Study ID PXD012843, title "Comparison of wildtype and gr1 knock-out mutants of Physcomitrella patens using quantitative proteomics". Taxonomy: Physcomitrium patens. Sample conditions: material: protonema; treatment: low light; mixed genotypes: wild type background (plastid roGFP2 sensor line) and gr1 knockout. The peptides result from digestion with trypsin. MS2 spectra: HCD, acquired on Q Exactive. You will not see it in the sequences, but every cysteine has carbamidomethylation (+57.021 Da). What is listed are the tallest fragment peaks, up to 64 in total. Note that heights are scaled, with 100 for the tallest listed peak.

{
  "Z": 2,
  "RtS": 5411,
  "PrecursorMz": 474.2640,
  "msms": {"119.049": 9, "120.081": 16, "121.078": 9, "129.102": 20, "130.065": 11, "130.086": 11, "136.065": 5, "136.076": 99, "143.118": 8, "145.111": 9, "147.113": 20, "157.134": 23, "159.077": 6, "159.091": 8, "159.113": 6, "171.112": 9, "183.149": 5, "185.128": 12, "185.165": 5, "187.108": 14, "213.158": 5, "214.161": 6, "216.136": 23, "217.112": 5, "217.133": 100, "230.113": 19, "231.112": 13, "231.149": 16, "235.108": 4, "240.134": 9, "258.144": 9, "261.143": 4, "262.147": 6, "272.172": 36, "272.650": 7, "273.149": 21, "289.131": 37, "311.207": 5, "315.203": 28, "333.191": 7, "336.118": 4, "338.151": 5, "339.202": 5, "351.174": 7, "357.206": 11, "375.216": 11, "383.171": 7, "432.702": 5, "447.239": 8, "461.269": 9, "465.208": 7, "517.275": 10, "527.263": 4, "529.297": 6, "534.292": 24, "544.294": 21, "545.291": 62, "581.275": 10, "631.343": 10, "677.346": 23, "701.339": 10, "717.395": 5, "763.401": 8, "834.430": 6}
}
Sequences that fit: {"LAGYDIPAK": "90%"}
Molecular formula: C44H70N10O13
Calculated monoisotopic mass: 946.5124 Da
Bond coverage: 4 of 8
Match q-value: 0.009
Organism: Physcomitrium patens
Neutral mass: 946.513 Da
Residues whose order the peaks leave open: G3-I6, P7-A8
Interpreted peaks:
- 129.102: y1-H2O
- 130.086: y1-NH3
- 136.076: immonium Y
- 147.113: y1
- 157.134: a2
- 185.128: b2
- 315.203: y3
- 336.118: int. GYD
- 763.401: y7
- 834.430: y8